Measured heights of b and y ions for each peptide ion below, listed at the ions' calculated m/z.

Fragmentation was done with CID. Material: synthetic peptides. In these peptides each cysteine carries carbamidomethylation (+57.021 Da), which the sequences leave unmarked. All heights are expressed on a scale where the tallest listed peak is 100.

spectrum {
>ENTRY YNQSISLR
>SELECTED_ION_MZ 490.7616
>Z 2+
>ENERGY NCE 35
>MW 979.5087
| mass/charge | I | annotation |
| --- | --- | --- |
| 175.12 | 10 | y1 |
| 278.11 | 49 | b2 |
| 288.18 | 11 | y5++ |
| 288.20 | 11 | y2 |
| 352.21 | 11 | y6++ |
| 375.24 | 81 | y3 |
| 406.17 | 23 | b3 |
| 409.23 | 9 | y7++ |
| 488.32 | 1 | y4 |
| 493.20 | 1 | b4 |
| 575.35 | 82 | y5 |
| 606.29 | 16 | b5 |
| 693.32 | 2 | b6 |
| 703.41 | 100 | y6 |
| 806.40 | 3 | b7 |
| 817.45 | 10 | y7 |
}

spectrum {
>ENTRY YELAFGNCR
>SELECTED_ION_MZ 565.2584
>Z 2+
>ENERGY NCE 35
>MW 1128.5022
| mass/charge | I | annotation |
| --- | --- | --- |
| 175.12 | 1 | y1 |
| 293.11 | 58 | b2 |
| 327.14 | 3 | y5++ |
| 335.15 | 5 | y2 |
| 362.66 | 1 | y6++ |
| 406.20 | 34 | b3 |
| 419.21 | 10 | y7++ |
| 449.19 | 18 | y3 |
| 477.23 | 38 | b4 |
| 483.73 | 2 | y8++ |
| 506.21 | 78 | y4 |
| 624.30 | 28 | b5 |
| 653.28 | 100 | y5 |
| 681.32 | 4 | b6 |
| 724.32 | 63 | y6 |
| 795.37 | 2 | b7 |
| 837.40 | 81 | y7 |
| 955.40 | 2 | b8 |
| 966.45 | 2 | y8 |
}

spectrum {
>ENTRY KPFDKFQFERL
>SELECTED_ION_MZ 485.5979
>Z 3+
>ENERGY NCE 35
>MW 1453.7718
| mass/charge | I | annotation |
| --- | --- | --- |
| 187.12 | 1 | b3++ |
| 209.13 | 1 | y3++ |
| 226.15 | 1 | b2 |
| 282.66 | 1 | y4++ |
| 288.20 | 2 | y2 |
| 308.68 | 1 | b5++ |
| 346.69 | 1 | y5++ |
| 373.22 | 1 | b3 |
| 382.21 | 1 | b6++ |
| 417.25 | 1 | y3 |
| 420.22 | 2 | y6++ |
| 446.24 | 1 | b7++ |
| 484.27 | 1 | y7++ |
| 488.25 | 1 | b4 |
| 519.77 | 1 | b8++ |
| 541.79 | 2 | y8++ |
| 564.31 | 6 | y4 |
| 584.30 | 1 | b9++ |
| 615.32 | 11 | y9++ |
| 616.35 | 2 | b5 |
| 663.85 | 100 | y10++ |
| 692.37 | 3 | y5 |
| 763.41 | 1 | b6 |
| 839.44 | 3 | y6 |
| 891.47 | 1 | b7 |
| 967.54 | 1 | y7 |
| 1082.56 | 1 | y8 |
| 1167.58 | 1 | b9 |
| 1229.63 | 1 | y9 |
}

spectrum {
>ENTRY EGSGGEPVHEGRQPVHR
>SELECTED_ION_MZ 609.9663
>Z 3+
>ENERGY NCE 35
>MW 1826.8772
| mass/charge | I | annotation |
| --- | --- | --- |
| 175.12 | 1 | y1 |
| 187.07 | 1 | b2 |
| 254.65 | 1 | y4++ |
| 274.10 | 1 | b3 |
| 312.18 | 1 | y2 |
| 331.12 | 2 | b4 |
| 388.15 | 1 | b5 |
| 396.73 | 1 | y6++ |
| 411.25 | 1 | y3 |
| 425.24 | 24 | y7++ |
| 425.69 | 24 | b9++ |
| 489.77 | 8 | y8++ |
| 490.21 | 3 | b10++ |
| 508.30 | 3 | y4 |
| 517.19 | 3 | b6 |
| 558.29 | 17 | y9++ |
| 636.36 | 2 | y5 |
| 656.36 | 100 | y11++ |
| 660.80 | 1 | b13++ |
| 709.33 | 1 | b14++ |
| 713.31 | 1 | b8 |
| 720.88 | 9 | y12++ |
| 749.39 | 14 | y13++ |
| 777.90 | 15 | y14++ |
| 821.41 | 11 | y15++ |
| 827.39 | 2 | b16++ |
| 849.48 | 1 | y7 |
| 849.92 | 3 | y16++ |
| 850.37 | 3 | b9 |
| 979.41 | 1 | b10 |
}

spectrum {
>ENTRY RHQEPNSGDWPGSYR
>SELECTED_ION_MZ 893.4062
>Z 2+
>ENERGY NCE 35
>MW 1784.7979
| mass/charge | I | annotation |
| --- | --- | --- |
| 294.17 | 1 | b2 |
| 338.18 | 1 | y2 |
| 422.23 | 1 | b3 |
| 425.20 | 1 | b7++ |
| 425.21 | 1 | y3 |
| 440.70 | 1 | y7++ |
| 453.71 | 1 | b8++ |
| 469.21 | 1 | y8++ |
| 482.24 | 1 | y4 |
| 511.23 | 1 | b9++ |
| 551.27 | 9 | b4 |
| 579.29 | 6 | y5 |
| 604.27 | 1 | b10++ |
| 618.28 | 1 | y11++ |
| 648.32 | 1 | b5 |
| 652.79 | 1 | b11++ |
| 681.30 | 1 | b12++ |
| 682.80 | 1 | y12++ |
| 724.82 | 1 | b13++ |
| 746.83 | 2 | y13++ |
| 762.36 | 1 | b6 |
| 765.37 | 100 | y6 |
| 806.35 | 1 | b14++ |
| 815.36 | 4 | y14++ |
| 849.40 | 6 | b7 |
| 906.42 | 1 | b8 |
| 937.42 | 1 | y8 |
| 1021.44 | 95 | b9 |
| 1024.45 | 1 | y9 |
| 1138.49 | 1 | y10 |
| 1207.52 | 6 | b10 |
| 1235.54 | 12 | y11 |
| 1304.58 | 1 | b11 |
| 1361.60 | 1 | b12 |
| 1364.59 | 1 | y12 |
| 1448.63 | 1 | b13 |
| 1492.65 | 1 | y13 |
| 1611.69 | 2 | b14 |
| 1629.70 | 3 | y14 |
}